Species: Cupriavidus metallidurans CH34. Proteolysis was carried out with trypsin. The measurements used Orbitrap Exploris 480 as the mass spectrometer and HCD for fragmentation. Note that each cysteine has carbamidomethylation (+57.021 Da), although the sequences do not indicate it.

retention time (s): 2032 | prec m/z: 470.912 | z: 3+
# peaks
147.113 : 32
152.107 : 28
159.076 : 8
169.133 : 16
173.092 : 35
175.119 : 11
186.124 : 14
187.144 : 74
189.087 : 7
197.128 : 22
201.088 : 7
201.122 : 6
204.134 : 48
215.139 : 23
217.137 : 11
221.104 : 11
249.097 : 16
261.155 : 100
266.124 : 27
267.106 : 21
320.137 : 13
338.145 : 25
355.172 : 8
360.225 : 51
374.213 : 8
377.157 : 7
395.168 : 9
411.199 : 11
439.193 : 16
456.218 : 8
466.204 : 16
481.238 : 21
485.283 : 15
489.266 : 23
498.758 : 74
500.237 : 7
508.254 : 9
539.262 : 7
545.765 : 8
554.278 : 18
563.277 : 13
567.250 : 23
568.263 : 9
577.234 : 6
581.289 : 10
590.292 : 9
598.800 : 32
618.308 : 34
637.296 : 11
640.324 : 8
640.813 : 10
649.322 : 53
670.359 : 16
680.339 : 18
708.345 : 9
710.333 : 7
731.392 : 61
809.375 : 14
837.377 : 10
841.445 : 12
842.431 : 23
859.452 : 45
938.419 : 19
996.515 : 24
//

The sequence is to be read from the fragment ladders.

Neutral mass 1409.714 Da (precursor m/z 470.912, 3+).

y series read C-terminus first; origin at water plus a proton (19.018):
y1 147.113: +128.095 = K
y2 204.134: +57.021 = G
y3 261.155: +57.021 = G
y4 360.225: +99.070 = V
y5 489.266: +129.041 = E
y6 618.308: +129.042 = E
y7 731.392: +113.084 = L/I
y8 859.452: +128.060 = Q
y9 996.515: +137.063 = H
Last y -> MH+ (whole peptide): 414.21 = residues not identified by this step

Start at 1.007 (a proton) and follow the b series from the N-terminus:
b2 215.139: +214.132 = a gap that fits L/I + T (order open)
b ion 680.339: +465.200 = residues not identified by this step

Given the precursor mass, the b ion at 215.139 and the y ion at 996.515 break bonds that are 200.07 apart: a gap that fits A + E (order open)

These steps get as far as [214.132 Da][200.07 Da]HQLEEVGGK, leaving the gaps open. Read L as L or I.

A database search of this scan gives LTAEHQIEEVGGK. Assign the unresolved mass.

The gap of 214.132 is LT, calculated 214.132.
The gap of 200.07 is AE, calculated 200.080.
Whole peptide: calculated 1409.715 Da, measured 1409.714.

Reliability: 0.99
Assigned peaks: y1 at 147.11, int(TA) at 173.09, y2-H2O at 186.12, a2 at 187.14, b2-H2O at 197.13, int(AE) at 201.09, y2 at 204.13, b2 at 215.14, int(EH-H2O) at 249.10, y3 at 261.16, int(HQ) at 266.12, int(EH) at 267.11, int(AEH-H2O) at 320.14, int(AEH) at 338.15, y4 at 360.23, int(EHQ-H2O) at 377.16, int(EHQ) at 395.17, int(TAEH) at 439.19, int(AEHQ) at 466.20, y5 at 489.27, y9^2+ at 498.76, int(QIEE) at 500.24, int(EHQI) at 508.25, y10-H2O^2+ at 554.28, y10^2+ at 563.28, y11^2+ at 598.80, y6 at 618.31, y12-NH3^2+ at 640.81, y12^2+ at 649.32, b6 at 680.34, y7 at 731.39, y8-H2O at 841.45, y8-NH3 at 842.43, y8 at 859.45, y9 at 996.52